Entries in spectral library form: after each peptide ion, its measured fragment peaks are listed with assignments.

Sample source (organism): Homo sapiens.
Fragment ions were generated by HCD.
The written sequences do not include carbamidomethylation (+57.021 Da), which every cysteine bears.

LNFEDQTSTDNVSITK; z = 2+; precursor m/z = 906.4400
120.081 24 immonium F
129.103 9 y1-H2O
130.087 6 y1-NH3
147.113 12 y1
183.114 12
200.140 9 a2
211.108 16 b2-NH3
216.098 37 int DQ-CO
228.135 100 b2
230.150 8 y2-H2O
234.124 11
244.093 8 int DQ
248.161 47 y2
248.185 3
249.124 14 int FE-CO
262.122 11
277.119 27 int FE
315.168 17
330.182 15
355.126 4 int EDQ-H2O
357.186 3
358.177 7 b3-NH3
361.246 13 y3
373.140 3 int EDQ
374.137 6 int FED-H2O
375.204 39 b3
389.243 2
391.163 12 int NFE
392.146 17 int FED
409.172 7
419.154 6
448.278 66 y4
456.173 4
459.225 10
468.212 2
476.249 7 a4
487.221 8 b4-NH3
496.989 3
504.248 11 b4
506.188 7 int NFED
509.993 3
520.208 4 int FEDQ
547.347 11 y5
556.245 2
601.260 3 b5-H2O
602.245 8 b5-NH3
618.284 4
619.275 11 b5
621.256 2
636.293 3
661.389 23 y6
702.318 3
729.312 7
730.309 8 b6-NH3
735.297 3
747.335 8 b6
766.354 2
775.366 3
776.420 19 y7
783.867 2 y14-H2O++
784.366 7 y14-NH3++
792.875 4 y14++
813.343 2
830.376 7 b7-H2O
831.362 4 b7-NH3
861.359 3
877.465 31 y8
888.927 2
897.430 8 precursor-H2O++
902.488 3
903.494 3
919.433 2
946.484 4 y9-H2O
964.498 84 y9
1017.516 3
1018.514 4
1043.470 3
1047.533 9 y10-H2O
1065.546 86 y10
1088.561 12
1089.565 14
1137.461 3
1159.589 7
1160.601 9
1175.592 4 y11-H2O
1176.582 23 y11-NH3
1193.600 23 y11
1261.676 7
1273.611 6
1290.627 8 y12-H2O
1291.602 9 y12-NH3
1308.631 62 y12
1348.684 12
1419.663 9 y13-H2O
1437.678 39 y13
1439.661 5
1495.766 8
1566.724 3 y14-H2O
1584.730 16 y14
1709.738 3
Match confidence: almost certain